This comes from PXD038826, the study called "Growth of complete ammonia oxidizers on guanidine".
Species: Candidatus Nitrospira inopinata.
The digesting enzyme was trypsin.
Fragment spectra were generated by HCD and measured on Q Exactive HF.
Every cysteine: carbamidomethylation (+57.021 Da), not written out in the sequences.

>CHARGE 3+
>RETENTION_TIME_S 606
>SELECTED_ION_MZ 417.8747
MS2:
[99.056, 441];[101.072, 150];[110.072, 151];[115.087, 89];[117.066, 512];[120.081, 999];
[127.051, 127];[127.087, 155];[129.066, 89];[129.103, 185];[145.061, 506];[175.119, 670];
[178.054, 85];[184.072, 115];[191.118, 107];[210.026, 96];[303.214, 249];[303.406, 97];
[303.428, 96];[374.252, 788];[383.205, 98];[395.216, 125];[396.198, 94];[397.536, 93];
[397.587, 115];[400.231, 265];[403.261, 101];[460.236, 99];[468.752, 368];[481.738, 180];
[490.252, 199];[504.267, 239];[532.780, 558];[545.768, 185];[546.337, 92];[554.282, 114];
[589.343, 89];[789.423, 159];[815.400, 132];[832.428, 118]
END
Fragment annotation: no assignments
Peptide: unidentified
Neutral mass: 1250.602 Da